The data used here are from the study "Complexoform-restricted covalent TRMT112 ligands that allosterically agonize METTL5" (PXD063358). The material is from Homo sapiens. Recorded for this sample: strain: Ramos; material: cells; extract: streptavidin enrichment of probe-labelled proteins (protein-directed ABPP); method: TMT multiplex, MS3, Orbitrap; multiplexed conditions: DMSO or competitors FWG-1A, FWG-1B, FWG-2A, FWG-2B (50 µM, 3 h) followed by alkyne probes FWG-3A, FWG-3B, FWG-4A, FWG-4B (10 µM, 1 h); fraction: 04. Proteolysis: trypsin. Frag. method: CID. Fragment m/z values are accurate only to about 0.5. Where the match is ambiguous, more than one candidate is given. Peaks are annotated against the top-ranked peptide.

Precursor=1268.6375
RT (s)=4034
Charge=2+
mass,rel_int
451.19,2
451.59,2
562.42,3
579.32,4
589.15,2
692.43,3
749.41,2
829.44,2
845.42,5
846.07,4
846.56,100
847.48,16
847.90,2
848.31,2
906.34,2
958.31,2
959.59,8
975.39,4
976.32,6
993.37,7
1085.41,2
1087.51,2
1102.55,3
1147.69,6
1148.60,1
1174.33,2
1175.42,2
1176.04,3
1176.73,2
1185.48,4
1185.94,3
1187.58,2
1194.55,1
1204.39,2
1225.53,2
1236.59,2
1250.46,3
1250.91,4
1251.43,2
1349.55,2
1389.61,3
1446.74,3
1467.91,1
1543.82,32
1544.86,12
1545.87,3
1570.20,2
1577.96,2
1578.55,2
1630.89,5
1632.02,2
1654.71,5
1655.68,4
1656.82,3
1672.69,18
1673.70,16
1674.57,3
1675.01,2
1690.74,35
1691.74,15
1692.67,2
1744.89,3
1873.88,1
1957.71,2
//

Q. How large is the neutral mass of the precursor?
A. A neutral mass of 2535.260 Da follows from (m/z − 1.00728) × 2.

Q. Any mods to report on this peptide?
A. Yes. To be listed: a TMTpro tag on K20.

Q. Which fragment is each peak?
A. {"y2-NH3+": 562.42, "y2+": 579.32, "y3+": 692.43, "y4+": 749.41, "y5-NH3+": 829.44, "y5+": 846.56, "y5+ isotope": 847.48, "b7+": 906.34, "y6+": 959.59, "b8-H2O+": 975.39, "b8-NH3+": 976.32, "b8+": 993.37, "y8+": 1147.69, "y8+ isotope": 1148.60, "b10+": 1187.58, "b12+": 1389.61, "y11+": 1446.74, "y12+": 1543.82, "y12+ isotope": 1544.86, "y13+": 1630.89, "y13+ isotope": 1632.02, "b15-H2O+": 1672.69, "b15+": 1690.74, "b15+ isotope": 1691.74, "y14+": 1744.89}

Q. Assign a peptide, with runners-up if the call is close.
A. YLQEEENSPPSDSTIPGIQK(tmtpro), high

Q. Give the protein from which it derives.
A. Threonylcarbamoyladenosine tRNA methylthiotransferase (CDKAL1, Q5VV42), residues 46 to 65.